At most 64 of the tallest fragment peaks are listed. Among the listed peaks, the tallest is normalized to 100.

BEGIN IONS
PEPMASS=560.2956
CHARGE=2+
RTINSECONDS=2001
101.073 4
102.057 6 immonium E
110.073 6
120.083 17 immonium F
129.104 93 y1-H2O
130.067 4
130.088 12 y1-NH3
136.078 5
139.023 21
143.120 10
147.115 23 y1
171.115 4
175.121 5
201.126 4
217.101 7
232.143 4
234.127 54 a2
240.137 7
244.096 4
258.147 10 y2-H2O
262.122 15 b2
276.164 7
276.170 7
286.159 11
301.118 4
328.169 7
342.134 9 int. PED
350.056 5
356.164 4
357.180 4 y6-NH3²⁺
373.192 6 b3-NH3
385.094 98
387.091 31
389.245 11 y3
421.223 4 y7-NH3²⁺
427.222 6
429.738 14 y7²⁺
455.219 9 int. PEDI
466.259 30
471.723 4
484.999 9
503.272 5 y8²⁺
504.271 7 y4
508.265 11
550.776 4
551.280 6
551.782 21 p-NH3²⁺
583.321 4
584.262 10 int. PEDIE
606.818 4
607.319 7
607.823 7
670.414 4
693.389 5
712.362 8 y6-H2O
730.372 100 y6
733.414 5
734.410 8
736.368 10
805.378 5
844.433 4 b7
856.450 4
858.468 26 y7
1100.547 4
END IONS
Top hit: NFKPEDIEK (confidence 0.99)
Molecular formula: C50H78N12O17 | Error: +14.2 ppm | Share of listed intensity explained: 54% | Backbone bonds with an ion: 7 of 8 | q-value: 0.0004 | Protein's organism: Carnobacterium maltaromaticum | Neutral mass: 1118.577 Da | Residues whose order the peaks leave open: P4-E5

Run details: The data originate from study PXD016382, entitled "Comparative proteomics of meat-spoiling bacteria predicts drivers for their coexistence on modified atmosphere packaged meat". Sample details: material: bacterial cells; medium: meat simulation medium; time: exponential growth phase. Digestion: trypsin. Data were collected with HCD fragmentation on Q Exactive HF-X.